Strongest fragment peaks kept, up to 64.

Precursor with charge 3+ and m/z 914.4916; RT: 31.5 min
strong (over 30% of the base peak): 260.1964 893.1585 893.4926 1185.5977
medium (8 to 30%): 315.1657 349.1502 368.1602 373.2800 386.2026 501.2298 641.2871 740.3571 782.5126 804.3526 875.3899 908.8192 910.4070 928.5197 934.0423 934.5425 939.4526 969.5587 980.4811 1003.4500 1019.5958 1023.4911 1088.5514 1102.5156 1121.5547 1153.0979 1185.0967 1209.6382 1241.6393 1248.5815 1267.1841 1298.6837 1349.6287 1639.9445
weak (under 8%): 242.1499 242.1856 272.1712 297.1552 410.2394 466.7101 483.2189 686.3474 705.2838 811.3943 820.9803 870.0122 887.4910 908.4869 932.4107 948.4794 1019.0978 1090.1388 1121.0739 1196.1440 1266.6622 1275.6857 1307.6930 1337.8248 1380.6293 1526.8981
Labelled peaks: 893.4926: precursor-CH4SO³⁺ isotope, 893.1585: precursor-CH4SO³⁺, 1185.5977: b(24)²⁺ isotope, 260.1964: y(2), 501.2298: b(5), 1185.0967: b(24)²⁺, 969.5587: y(19)²⁺, 1003.4500: b(11), 934.5425: y(18)²⁺ isotope, 908.8192: precursor-NH3³⁺, 373.2800: y(3), 782.5126: y(7), 1241.6393: b(25)²⁺, 804.3526: b(8), 1019.5958: y(20)²⁺ isotope, 980.4811: b(20)²⁺, 934.0423: y(18)²⁺, 875.3899: b(9), 386.2026: b(4), 1639.9445: y(15), 315.1657: b(3), 740.3571: b(8)-CH4SO, 939.4526: b(11)-CH4SO, 1102.5156: b(12), 641.2871: b(7)-CH4SO, 1121.0739: b(23)²⁺, 811.3943: b(9)-CH4SO, 705.2838: b(7), 410.2394: internal PALQ, 1019.0978: y(20)²⁺, 932.4107: b(10), 870.0122: y(16)²⁺, 242.1856: y(2)-H2O, 1337.8248: y(12), 483.2189: b(5)-H2O, 297.1552: b(3)-H2O, 908.4869: precursor-H2O³⁺, 466.7101: b(10)²⁺
Likeliest peptide: KGEADGM(+15.99)VAGAVNSTANTLRPALQILK (99%)
Modifications: oxidation on M7
Calculated mass: 2740.4542 Da
Precursor error: -0.4 ppm
Matched intensity: 67%
Cleavages seen: 14 of 26
Protein's organism: Acetivibrio thermocellus
Neutral mass: 2740.453 Da

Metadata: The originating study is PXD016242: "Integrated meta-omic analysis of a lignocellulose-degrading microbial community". Experimental condition: organism: SEM1b microbial consortium (Ruminiclostridium thermocellum, Coprothermobacter proteolyticus, Methanothermobacter thermautotrophicus and others); material: cells from culture; medium: spruce cellulose medium; time: 13 h. Peptides were generated by digestion with trypsin. The peptide ions were fragmented by HCD; the mass spectrometer was Q Exactive.